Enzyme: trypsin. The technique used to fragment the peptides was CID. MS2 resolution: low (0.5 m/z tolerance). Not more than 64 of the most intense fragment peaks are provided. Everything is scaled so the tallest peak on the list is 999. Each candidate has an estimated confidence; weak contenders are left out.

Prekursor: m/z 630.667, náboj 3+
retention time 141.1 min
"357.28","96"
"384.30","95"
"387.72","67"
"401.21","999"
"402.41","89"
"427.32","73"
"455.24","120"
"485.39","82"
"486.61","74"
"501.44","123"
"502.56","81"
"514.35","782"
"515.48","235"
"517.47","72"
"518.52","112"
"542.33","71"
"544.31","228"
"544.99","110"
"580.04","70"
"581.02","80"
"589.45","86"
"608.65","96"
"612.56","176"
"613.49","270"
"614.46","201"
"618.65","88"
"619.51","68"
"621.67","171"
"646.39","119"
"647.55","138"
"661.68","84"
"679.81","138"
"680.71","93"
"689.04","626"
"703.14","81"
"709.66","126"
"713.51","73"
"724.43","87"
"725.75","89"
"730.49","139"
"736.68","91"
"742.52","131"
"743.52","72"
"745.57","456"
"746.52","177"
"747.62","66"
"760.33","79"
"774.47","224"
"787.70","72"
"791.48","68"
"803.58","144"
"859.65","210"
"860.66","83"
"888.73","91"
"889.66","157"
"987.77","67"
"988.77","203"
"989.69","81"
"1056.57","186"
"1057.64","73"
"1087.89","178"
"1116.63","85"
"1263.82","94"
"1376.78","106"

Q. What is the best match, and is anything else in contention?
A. EETLSTVQLDFLLPER (99%)

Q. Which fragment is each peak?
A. 401.21 is y3 +PER, 514.35 is y4 +L, 774.47 is y6 +FL, 387.72 is y6^2+, 889.66 is y7 +D, 709.66 is y12^2+, 760.33 is b7, 501.44 is b9^2+ +QL, 1116.63 is b10 +D, 1263.82 is b11 +F, 1376.78 is b12 +L, 689.04 is b12^2+, 745.57 is b13^2+ +L, 384.30 is y3-NH3, 455.24 is b4-H2O, 542.33 is b5-H2O, 736.68 is b13-H2O^2+, 402.41 is y3 isotope, 515.48 is y4 isotope

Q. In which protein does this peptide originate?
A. Threonine--tRNA ligase 1 (thrS, P18255), residues 485 to 500.

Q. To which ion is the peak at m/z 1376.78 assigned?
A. The ion observed at m/z 1376.78 is b12. It represents the first 12 residues (EETLSTVQLDFL), charge 1+.